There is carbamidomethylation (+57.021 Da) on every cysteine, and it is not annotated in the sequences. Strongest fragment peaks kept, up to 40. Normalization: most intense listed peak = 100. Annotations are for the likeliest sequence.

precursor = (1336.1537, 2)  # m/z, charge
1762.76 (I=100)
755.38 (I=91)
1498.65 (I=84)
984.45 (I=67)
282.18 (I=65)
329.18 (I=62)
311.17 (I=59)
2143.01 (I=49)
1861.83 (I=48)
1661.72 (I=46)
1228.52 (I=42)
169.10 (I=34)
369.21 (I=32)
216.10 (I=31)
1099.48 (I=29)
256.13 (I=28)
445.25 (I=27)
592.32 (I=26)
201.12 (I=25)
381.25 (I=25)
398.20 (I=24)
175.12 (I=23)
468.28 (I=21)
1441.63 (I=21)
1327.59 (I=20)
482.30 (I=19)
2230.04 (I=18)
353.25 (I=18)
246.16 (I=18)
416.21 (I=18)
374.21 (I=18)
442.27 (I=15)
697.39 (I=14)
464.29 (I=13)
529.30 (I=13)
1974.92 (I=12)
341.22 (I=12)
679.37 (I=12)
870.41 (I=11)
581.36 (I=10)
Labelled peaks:
1762.76 y15
755.38 y6
1498.65 y13
984.45 y8
282.18 int PAL
329.18 b3
311.17 b3-H2O
2143.01 y19
1861.83 y16
1661.72 y14
1228.52 y10
169.10 int PA
369.21 int ISPA
216.10 int SQ
1099.48 y9
256.13 int SPA
445.25 y4
592.32 y5
201.12 b2
381.25 int PALV
175.12 y1
1441.63 y12
1327.59 y11
482.30 int PALVT
2230.04 y20
246.16 y2
416.21 int SQIS
374.21 y3
442.27 b4
697.39 b7
529.30 b5
1974.92 y17
679.37 b7-H2O
870.41 y7
Shortlist:
1) LSQISPALVTYGNVEDNN[+0.9840]YFAQAR (98%)
PTMs: deamidation on N18
Chemical formula: C118H179N31O40
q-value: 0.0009

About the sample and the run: Species in the dataset: Spodoptera frugiperda and Trichoplusia ni. The sample: strain: Sf21; material: cells; extract: tryptic peptides, high pH reversed-phase prefractionated; method: MaxQuant Andromeda peak list, HCD FTMS. Proteolytic enzyme: trypsin. Fragment m/z values are singly charged equivalents where a charge could be assigned, and as recorded otherwise.